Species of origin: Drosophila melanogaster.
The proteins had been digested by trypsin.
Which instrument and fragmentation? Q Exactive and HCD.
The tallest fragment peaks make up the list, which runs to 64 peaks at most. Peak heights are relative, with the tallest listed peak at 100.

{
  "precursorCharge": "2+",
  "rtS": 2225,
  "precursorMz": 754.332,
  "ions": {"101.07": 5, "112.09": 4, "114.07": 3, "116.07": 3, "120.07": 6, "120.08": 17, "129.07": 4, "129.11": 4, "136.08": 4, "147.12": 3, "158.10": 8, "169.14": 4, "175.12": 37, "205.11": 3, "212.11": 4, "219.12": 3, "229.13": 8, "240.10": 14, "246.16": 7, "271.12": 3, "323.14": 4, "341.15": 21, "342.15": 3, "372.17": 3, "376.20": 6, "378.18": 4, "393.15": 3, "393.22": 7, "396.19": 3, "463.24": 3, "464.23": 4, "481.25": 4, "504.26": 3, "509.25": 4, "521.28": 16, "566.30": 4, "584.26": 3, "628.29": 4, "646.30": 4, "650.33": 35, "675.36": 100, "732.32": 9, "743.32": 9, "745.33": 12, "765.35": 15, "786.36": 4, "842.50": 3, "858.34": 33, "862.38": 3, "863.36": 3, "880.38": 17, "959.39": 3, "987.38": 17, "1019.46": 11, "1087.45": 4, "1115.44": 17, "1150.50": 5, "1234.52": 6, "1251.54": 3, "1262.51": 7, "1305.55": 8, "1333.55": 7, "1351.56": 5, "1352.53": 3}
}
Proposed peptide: [Gln->pyro-Glu]-QQTMRDDEQFAR
Match confidence: almost certain, 99%
Modifications: cyclisation to pyroglutamate on the N-terminus
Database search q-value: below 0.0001
Order not fixed by the main ion series: Q1-T3, M4-R5
Fragment assignments: 393.22 y3; 521.28 y4; 650.33 y5; 765.35 y6; 880.38 y7; 584.26 y9²⁺; 341.15 b3; 628.29 b5; 743.32 b6; 858.34 b7; 987.38 b8; 1115.44 b9; 1262.51 b10; 1333.55 b11; 376.20 y3-NH3; 862.38 y7-H2O; 863.36 y7-NH3; 1019.46 y8-NH3; 1150.50 y9-NH3; 1251.54 y10-NH3; 323.14 b3-H2O; 959.39 a8; 1087.45 a9; 1234.52 a10; 1305.55 a11; 745.33 precursor-H2O²⁺